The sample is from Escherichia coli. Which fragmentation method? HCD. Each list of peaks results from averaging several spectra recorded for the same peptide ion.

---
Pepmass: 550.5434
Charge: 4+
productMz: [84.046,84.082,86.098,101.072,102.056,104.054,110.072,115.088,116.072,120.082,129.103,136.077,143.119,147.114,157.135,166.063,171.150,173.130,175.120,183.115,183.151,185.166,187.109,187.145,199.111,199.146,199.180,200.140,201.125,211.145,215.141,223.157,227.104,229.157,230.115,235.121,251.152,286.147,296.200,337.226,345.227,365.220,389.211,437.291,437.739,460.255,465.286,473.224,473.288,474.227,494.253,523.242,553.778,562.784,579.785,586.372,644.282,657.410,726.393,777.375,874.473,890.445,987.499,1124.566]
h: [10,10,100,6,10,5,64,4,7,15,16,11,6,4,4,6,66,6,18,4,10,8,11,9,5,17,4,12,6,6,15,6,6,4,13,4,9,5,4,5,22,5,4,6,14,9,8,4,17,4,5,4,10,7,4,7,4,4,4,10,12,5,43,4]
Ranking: {"RGEWDKTGDILAEAALGLQR": 0.90}
PTMs: none
Matched intensity: 27%
Bond coverage: 7 of 19
Species: Escherichia coli
Order not shown by the fragments: R1-D5, K6-D9, L11-A14, G17-Q19
Assignments: {"84.046": "Imm-E-H2O", "84.082": "Imm-K-NH3", "86.098": "Imm-L/I", "101.072": "Imm-Q", "102.056": "Imm-E", "175.120": "y1", "286.147": "internal GDI", "473.288": "y4", "523.242": "b9^2", "579.785": "b10^2", "586.372": "y5", "644.282": "b5", "657.410": "y6"}